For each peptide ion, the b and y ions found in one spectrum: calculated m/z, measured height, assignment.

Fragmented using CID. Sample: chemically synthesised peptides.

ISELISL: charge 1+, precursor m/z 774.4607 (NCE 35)
m=330.17 h=17.0 [b3]
m=332.22 h=1.0 [y3]
m=443.25 h=56.0 [b4]
m=445.30 h=2.0 [y4]
m=556.33 h=100.0 [b5]
m=574.34 h=2.0 [y5]
m=643.37 h=22.0 [b6]
m=661.38 h=2.0 [y6]

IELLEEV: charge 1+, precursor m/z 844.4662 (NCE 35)
m=243.13 h=6.0 [b2]
m=356.22 h=23.0 [b3]
m=376.17 h=3.0 [y3]
m=469.30 h=16.0 [b4]
m=489.26 h=7.0 [y4]
m=598.34 h=44.0 [b5]
m=602.34 h=18.0 [y5]
m=727.39 h=100.0 [b6]
m=731.38 h=2.0 [y6]

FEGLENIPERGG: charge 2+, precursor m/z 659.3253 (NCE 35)
m=277.12 h=1.0 [b2]
m=289.16 h=2.0 [y3]
m=418.20 h=2.0 [y4]
m=447.22 h=1.0 [b4]
m=515.26 h=100.0 [y5]
m=521.27 h=4.0 [y10(2+)]
m=576.27 h=3.0 [b5]
m=593.30 h=10.0 [b10(2+)]
m=621.81 h=3.0 [b11(2+)]
m=628.34 h=9.0 [y6]
m=690.31 h=4.0 [b6]
m=742.38 h=9.0 [y7]
m=803.39 h=46.0 [b7]
m=871.43 h=3.0 [y8]
m=1029.49 h=2.0 [b9]
m=1041.53 h=1.0 [y10]

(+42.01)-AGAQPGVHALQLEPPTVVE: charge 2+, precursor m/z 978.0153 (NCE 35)
m=544.30 h=1.0 [y5]
m=623.31 h=3.0 [b7]
m=641.35 h=87.0 [y6]
m=706.37 h=1.0 [b14(2+)]
m=770.39 h=15.0 [y7]
m=793.43 h=6.0 [y15(2+)]
m=831.41 h=2.0 [b9]
m=854.95 h=4.0 [b17(2+)]
m=857.46 h=2.0 [y16(2+)]
m=883.48 h=3.0 [y8]
m=904.49 h=9.0 [b18(2+)]
m=921.49 h=5.0 [y18(2+)]
m=944.49 h=5.0 [b10]
m=1011.54 h=4.0 [y9]
m=1072.55 h=4.0 [b11]
m=1185.64 h=25.0 [b12]
m=1314.68 h=100.0 [b13]
m=1585.86 h=1.0 [y15]